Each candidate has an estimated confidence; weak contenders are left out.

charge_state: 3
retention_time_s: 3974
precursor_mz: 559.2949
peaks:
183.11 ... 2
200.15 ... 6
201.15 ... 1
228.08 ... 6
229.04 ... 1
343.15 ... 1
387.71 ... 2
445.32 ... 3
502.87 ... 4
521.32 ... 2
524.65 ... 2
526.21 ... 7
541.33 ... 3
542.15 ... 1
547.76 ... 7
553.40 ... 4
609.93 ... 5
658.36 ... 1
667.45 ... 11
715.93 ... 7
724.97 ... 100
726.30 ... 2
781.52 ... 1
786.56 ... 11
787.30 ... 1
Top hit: NLDDTIDDEK[TMT6plex]LR
How sure: secure
Modified residues: a TMT 6/10/11-plex tag on K10 | Chemical formula: C67[13C]4H119N18[15N]O27 | Precursor mass error: +0.1 ppm | Share of listed intensity explained: 79% | Bond coverage: 6 of 11
Assigned peaks:
  200.15 a2+
  228.08 b2+
  502.87 y6++
  521.32 y11+++
  541.33 b5-H2O+
  542.15 b5-H2O+ isotope
  553.40 precursor-H2O+++
  609.93 y8++
  667.45 y9++
  715.93 y10-H2O++
  724.97 y10++
  787.30 b7+

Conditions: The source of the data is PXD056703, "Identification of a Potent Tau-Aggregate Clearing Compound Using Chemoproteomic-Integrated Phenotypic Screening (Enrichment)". In terms of species, the sample is from Homo sapiens. Peptides were generated by digestion with trypsin. Instrument and fragmentation method: Orbitrap Fusion Lumos, CID. Low-resolution MS/MS; allow 0.5 m/z on fragment masses.